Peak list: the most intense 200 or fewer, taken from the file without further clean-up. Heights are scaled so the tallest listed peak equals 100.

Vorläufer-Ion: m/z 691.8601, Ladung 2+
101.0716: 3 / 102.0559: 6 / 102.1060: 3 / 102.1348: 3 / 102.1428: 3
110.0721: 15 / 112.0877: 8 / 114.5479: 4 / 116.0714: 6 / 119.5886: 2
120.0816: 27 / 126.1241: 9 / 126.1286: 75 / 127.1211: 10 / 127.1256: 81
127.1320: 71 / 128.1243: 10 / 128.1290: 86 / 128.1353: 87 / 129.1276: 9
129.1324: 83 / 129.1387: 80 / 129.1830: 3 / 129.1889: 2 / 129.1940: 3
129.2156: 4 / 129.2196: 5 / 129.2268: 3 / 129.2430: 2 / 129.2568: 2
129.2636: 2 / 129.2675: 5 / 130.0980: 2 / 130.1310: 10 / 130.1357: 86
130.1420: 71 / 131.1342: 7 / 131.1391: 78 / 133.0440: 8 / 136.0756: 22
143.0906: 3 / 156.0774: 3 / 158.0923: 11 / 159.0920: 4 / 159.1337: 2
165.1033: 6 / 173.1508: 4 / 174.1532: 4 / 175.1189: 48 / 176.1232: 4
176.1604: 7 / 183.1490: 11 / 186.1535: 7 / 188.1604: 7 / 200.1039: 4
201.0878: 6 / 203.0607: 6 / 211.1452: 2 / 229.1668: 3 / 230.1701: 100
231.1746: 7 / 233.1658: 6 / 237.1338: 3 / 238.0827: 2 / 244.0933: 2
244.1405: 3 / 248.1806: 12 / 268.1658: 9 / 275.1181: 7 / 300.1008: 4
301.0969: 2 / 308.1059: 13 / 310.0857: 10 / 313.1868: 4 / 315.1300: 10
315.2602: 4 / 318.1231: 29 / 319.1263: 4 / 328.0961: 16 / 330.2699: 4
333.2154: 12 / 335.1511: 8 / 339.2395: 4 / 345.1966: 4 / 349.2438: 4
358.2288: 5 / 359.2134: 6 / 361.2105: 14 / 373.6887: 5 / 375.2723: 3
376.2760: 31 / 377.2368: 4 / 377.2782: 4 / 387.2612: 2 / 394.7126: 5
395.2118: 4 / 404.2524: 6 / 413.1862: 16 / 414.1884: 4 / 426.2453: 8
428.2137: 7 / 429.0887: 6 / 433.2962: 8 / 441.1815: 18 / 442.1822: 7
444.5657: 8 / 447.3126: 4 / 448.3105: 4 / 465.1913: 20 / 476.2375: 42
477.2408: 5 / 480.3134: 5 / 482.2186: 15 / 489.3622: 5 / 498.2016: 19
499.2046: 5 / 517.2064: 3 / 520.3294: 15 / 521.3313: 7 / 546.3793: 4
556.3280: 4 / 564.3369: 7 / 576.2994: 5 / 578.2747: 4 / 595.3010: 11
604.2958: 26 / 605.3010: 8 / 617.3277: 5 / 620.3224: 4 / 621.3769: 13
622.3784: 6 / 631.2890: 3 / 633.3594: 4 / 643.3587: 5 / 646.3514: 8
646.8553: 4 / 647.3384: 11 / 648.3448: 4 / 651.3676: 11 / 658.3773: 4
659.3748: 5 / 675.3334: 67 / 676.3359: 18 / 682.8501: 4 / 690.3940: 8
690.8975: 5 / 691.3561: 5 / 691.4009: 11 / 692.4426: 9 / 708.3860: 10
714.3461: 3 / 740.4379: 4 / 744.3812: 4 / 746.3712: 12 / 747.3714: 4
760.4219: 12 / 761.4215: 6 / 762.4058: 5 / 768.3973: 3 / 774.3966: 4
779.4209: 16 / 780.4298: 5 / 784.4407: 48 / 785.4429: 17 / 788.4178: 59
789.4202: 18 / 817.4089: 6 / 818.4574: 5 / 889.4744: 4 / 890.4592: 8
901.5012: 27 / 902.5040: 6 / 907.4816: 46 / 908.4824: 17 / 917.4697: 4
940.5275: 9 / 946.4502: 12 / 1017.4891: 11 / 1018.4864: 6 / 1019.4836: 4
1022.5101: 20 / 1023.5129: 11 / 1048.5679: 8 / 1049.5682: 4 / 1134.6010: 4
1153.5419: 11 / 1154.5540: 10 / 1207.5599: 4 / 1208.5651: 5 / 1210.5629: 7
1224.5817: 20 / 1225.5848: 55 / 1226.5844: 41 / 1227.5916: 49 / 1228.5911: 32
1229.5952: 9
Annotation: 101.0716 -> imm. Q | 112.0877 -> imm. R-NH3 | 120.0816 -> imm. F | 126.1241 -> reporter | 126.1286 -> reporter | 127.1211 -> reporter | 127.1256 -> reporter | 127.1320 -> reporter | 128.1243 -> reporter | 128.1290 -> reporter | 128.1353 -> reporter | 129.1276 -> reporter | 129.1324 -> reporter | 129.1387 -> reporter | 130.1310 -> reporter | 130.1357 -> reporter | 130.1420 -> reporter | 131.1342 -> reporter | 131.1391 -> reporter | 133.0440 -> imm. C(cam) | 158.0923 -> y1-NH3+ | 175.1189 -> y1+ | 176.1232 -> y1+ M+1 | 230.1701 -> tag ion | 231.1746 -> tag ion M+1 | 313.1868 -> int(QAI) | 315.1300 -> int(DQA) | 318.1231 -> y2-NH3+ | 319.1263 -> y2-NH3+ M+1 | 333.2154 -> a1+ | 335.1511 -> y2+ | 361.2105 -> b1+ | 428.2137 -> int(DQAI) | 465.1913 -> y3-NH3+ | 476.2375 -> b2+ | 477.2408 -> b2+ M+1 | 482.2186 -> y3+ | 576.2994 -> a3+ | 578.2747 -> y4-NH3+ | 595.3010 -> y4+ | 604.2958 -> b3+ | 605.3010 -> b3+ M+1 | 647.3384 -> a4+ | 648.3448 -> a4+ M+1 | 675.3334 -> b4+ | 676.3359 -> b4+ M+1 | 682.8501 -> parent-H2O++ | 708.3860 -> y5+ | 760.4219 -> a5+ | 761.4215 -> a5+ M+1 | 779.4209 -> y6+ | 780.4298 -> y6+ M+1 | 788.4178 -> b5+ | 789.4202 -> b5+ M+1 | 890.4592 -> y7-NH3+ | 901.5012 -> b6+ | 902.5040 -> b6+ M+1 | 907.4816 -> y7+ | 908.4824 -> y7+ M+1 | 1022.5101 -> y8+ | 1023.5129 -> y8+ M+1 | 1048.5679 -> b7+ | 1049.5682 -> b7+ M+1
Proposed peptide: [TMT6plex]-MDQAIIFC[Carbamidomethyl]R
Chance of being right: 99%
Competing matches: none
Modifications: a TMT 6/10/11-plex tag on the N-terminus and carbamidomethylation on C8
Chemical formula: C57[13C]4H100N15[15N]O16S2
Calculated monoisotopic mass: 1381.7049 Da
Mass error: +0.5 ppm
Share of listed intensity explained: 62%
Bonds covered: 8 of 8
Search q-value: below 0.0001
Species: Rattus norvegicus
Stretches of unproven order: none

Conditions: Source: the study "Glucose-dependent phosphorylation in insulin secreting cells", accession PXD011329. In terms of species, the sample is from Rattus norvegicus. Conditions of this sample: strain: INS-1E; material: cell lysate; medium: Krebs-Ringer bicarbonate HEPES buffer; multiplexed conditions: high glucose 16.7 mM and low glucose 2.5 mM at 5, 30 and 60 min. Cleavage enzyme: trypsin. Instrument for these spectra: LTQ Orbitrap Elite.